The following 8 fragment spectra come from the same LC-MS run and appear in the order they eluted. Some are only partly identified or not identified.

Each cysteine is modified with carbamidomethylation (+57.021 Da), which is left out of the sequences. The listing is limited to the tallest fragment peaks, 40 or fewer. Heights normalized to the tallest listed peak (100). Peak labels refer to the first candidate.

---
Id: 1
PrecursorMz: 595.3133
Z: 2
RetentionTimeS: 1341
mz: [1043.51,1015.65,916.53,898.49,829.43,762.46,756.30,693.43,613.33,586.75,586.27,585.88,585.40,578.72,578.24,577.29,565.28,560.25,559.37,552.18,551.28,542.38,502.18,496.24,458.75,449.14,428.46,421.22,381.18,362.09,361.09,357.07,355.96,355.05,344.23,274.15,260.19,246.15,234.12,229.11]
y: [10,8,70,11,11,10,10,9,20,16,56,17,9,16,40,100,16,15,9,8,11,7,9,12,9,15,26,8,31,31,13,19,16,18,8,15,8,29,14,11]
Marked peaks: 246.15 -> a2, 260.19 -> y2, 274.15 -> b2, 344.23 -> b3-NH3, 361.09 -> b3, 421.22 -> b8-H2O 2+, 428.46 -> y4, 458.75 -> y9 2+, 559.37 -> b5-H2O, 577.29 -> b5, 578.24 -> b5 isotope, 586.27 -> p-H2O 2+, 613.33 -> y6, 762.46 -> b7, 829.43 -> y8, 898.49 -> y9-H2O, 916.53 -> y9, 1015.65 -> a10, 1043.51 -> b10
Assignment: CLSSEGKPALK (confidence 90%)
Cleavages seen: 6 of 10
Observed mass: 1188.612 Da
Stretches of unproven order: C1-L2, S4-E5, G6-K7, P8-A9

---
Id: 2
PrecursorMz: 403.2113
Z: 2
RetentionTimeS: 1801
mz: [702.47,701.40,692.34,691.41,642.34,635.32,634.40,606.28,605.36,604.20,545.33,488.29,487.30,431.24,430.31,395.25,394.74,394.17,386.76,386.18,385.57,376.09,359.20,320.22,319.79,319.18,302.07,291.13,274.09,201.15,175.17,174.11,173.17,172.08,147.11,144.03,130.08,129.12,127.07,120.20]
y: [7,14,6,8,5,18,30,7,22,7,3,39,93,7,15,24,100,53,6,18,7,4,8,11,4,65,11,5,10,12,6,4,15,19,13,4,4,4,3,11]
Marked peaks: 120.20 -> immonium F, 129.12 -> y1-H2O, 130.08 -> y1-NH3, 144.03 -> a2, 147.11 -> y1, 172.08 -> b2, 291.13 -> a3, 302.07 -> b3-NH3, 319.18 -> b3, 359.20 -> b4-NH3, 376.09 -> b4, 394.17 -> p-H2O 2+, 430.31 -> y4, 487.30 -> y5, 488.29 -> y5 isotope, 634.40 -> y6, 642.34 -> b7-NH3, 691.41 -> y7
Assignment: NGFGPSVK (confidence 90%)
Cleavages seen: 5 of 7
Observed mass: 804.408 Da
Stretches of unproven order: P5-V7

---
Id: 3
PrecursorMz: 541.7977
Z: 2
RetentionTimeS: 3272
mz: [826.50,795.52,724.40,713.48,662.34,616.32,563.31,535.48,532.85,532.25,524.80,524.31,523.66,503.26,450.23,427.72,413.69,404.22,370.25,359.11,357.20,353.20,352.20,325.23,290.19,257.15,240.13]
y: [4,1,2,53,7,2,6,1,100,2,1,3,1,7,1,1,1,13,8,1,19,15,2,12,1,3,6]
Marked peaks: none
Assignment: no confident match
Observed mass: 1081.581 Da

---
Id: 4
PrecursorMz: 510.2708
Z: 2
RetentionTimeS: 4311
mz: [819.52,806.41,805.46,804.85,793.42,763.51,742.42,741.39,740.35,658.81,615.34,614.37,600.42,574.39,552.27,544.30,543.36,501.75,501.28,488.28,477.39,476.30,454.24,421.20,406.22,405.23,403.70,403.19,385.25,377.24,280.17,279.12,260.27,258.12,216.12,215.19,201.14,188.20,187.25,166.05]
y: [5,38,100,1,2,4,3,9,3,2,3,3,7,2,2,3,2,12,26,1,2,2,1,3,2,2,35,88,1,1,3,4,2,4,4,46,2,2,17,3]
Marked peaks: 187.25 -> a2, 215.19 -> b2, 260.27 -> y2, 403.19 -> y7 2+, 501.28 -> p-H2O 2+, 543.36 -> y5-H2O, 544.30 -> y5-NH3, 805.46 -> y7, 806.41 -> y7 isotope
Assignment: ITPFDGELK (confidence 25%)
Observed mass: 1018.527 Da

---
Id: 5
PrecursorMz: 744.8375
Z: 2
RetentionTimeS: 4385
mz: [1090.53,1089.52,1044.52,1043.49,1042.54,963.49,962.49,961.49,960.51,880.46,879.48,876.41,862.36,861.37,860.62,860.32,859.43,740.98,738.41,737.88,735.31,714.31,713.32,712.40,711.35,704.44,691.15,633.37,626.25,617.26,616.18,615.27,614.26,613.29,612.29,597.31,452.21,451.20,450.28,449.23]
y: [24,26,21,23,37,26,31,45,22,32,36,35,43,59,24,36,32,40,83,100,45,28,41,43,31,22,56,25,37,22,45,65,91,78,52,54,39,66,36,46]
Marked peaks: none
Assignment: no reliable match
Observed mass: 1487.660 Da

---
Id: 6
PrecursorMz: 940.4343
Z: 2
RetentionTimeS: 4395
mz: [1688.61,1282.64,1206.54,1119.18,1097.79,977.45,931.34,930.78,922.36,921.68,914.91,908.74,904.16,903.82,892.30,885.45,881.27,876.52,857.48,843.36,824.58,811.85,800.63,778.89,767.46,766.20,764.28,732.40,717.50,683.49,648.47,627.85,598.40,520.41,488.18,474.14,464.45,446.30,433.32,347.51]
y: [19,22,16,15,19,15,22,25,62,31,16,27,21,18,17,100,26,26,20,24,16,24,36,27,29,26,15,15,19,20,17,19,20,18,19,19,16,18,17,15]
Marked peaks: 347.51 -> y3, 446.30 -> y4, 598.40 -> b6, 800.63 -> b8, 1282.64 -> y12
Assignment: LGQAEVSDMTDATDVTAR (confidence 50%)
Observed mass: 1878.854 Da

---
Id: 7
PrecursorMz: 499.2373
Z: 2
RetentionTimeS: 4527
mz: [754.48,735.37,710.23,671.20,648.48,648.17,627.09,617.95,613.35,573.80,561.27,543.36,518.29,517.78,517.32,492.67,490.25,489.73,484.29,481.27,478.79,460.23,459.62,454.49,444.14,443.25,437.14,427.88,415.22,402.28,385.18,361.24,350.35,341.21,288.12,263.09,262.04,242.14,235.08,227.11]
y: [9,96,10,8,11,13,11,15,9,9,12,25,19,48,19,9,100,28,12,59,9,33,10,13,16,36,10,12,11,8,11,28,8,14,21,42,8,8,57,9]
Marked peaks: 235.08 -> a2, 263.09 -> b2, 361.24 -> y2, 437.14 -> b4, 443.25 -> y3-NH3, 460.23 -> y3, 490.25 -> p-H2O 2+, 561.27 -> y4, 648.48 -> y5, 735.37 -> y6
Assignment: DFSSTVWR (confidence 85%)
Cleavages seen: 5 of 7
Observed mass: 996.460 Da
Stretches of unproven order: D1-F2, W7-R8

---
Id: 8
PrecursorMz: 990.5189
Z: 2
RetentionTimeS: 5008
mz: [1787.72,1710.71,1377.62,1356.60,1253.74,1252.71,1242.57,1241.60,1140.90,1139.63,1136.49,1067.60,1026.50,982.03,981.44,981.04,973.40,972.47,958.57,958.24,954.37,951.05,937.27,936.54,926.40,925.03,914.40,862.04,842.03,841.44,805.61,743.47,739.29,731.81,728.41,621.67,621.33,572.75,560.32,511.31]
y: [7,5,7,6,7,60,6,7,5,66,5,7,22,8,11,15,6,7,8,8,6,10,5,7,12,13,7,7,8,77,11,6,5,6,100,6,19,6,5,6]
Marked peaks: 560.32 -> y5, 728.41 -> y7, 841.44 -> y8, 936.54 -> y9-H2O, 981.04 -> p-H2O 2+, 1026.50 -> b10, 1067.60 -> y10, 1139.63 -> b11, 1252.71 -> b12
Assignment: AVVQAEEGELILPADQAAR (confidence 90%)
Cleavages seen: 5 of 18
Observed mass: 1979.023 Da
Stretches of unproven order: A1-E9, P13-A14, D15-R19

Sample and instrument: Taxonomy: Prymnesium parvum. Lyophilized cells lysed in urea/SDS buffer, sonicated, reduced (DTT), alkylated (IAA), trypsin digested; nanoLC C18 (150 mm) 183-min gradient, Orbitrap Fusion positive mode, data-dependent HCD with ion-trap MS2. Recorded for this sample: strain: 12B1; material: lyophilized cell pellet; extract: tryptic peptides (urea/SDS lysate). Proteins were digested with trypsin. The measurements used Orbitrap Fusion as the mass spectrometer and CID for fragmentation. Fragment m/z values are accurate only to about 0.5.